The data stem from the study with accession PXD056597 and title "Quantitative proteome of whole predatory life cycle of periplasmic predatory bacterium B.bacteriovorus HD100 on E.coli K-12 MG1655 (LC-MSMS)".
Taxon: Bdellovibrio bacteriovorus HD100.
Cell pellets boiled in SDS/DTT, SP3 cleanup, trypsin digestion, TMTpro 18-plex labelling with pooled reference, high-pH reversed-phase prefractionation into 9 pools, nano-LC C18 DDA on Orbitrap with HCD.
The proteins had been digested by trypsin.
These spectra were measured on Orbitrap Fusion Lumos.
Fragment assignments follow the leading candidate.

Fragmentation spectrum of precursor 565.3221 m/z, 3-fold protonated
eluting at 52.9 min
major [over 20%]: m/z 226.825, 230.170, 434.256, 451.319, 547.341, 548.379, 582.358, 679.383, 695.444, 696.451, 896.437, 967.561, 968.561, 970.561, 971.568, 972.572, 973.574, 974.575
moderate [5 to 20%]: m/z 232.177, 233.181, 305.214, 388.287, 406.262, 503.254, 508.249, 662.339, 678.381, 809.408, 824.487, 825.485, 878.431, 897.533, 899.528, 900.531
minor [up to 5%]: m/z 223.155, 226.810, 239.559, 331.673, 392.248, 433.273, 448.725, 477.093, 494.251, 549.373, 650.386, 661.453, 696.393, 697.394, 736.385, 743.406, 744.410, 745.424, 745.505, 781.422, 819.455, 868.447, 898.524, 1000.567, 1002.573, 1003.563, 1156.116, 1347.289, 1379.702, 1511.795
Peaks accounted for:
intact tag	305.214
b1	433.273
y1	451.319
b6-H2O^2+	508.249
y2	548.379
y3	661.453
b3	662.339
b4	809.408
a5	868.447
b5-H2O	878.431
b5	896.437
Candidate: (tmtpro)-QNDFSHLPK(tmtpro)
Probability correct: 0.90
Also possible: none
Molecular formula: C64[13C]14H122N16[15N]4O21 | Calculated monoisotopic mass: 1692.9444 Da | Explained intensity: 14% | Backbone bonds with an ion: 7 of 8 | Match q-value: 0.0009 | From protein: Uncharacterized protein (Bd2110, Q6MLA5) | Location: 37-45 | Taxon: Bdellovibrio bacteriovorus | Measured neutral mass: 1692.944 Da